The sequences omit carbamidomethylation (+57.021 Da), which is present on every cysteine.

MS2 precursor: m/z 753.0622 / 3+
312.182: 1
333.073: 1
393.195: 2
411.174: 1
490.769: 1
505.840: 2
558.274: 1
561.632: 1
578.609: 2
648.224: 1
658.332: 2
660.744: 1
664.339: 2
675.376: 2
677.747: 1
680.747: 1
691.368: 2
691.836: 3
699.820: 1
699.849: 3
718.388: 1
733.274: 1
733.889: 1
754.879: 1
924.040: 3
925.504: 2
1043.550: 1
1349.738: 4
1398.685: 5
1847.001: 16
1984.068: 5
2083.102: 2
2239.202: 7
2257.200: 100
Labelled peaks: p at 2257.200; y16 at 1847.001; y17 at 1984.068; y11 at 1349.738; y11^2+ at 675.376; b4-18 at 393.195; b19 at 2083.102; y5 at 691.368; y2 at 312.182
What it could be:
1. ATTHPVVSDKLSDKSHIEHR	0.90
Molecular formula: C96H157N31O32; Theoretical neutral mass: 2256.1611 Da; Precursor error: +1.6 ppm; Matched intensity: 74%; Cleavages seen: 6 of 19; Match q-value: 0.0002

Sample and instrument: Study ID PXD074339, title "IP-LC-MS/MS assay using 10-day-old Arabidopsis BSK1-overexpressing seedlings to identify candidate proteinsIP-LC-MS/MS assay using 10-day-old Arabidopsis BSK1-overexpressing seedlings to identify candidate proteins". Sample origin: Arabidopsis thaliana. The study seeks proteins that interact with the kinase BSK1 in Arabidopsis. Conditions of this sample: material: seedlings; time: 10 days; extract: anti-GFP immunoprecipitation. The protein sample was treated with trypsin for digestion. Instrument used: timsTOF Pro. Fragmentation used: CID.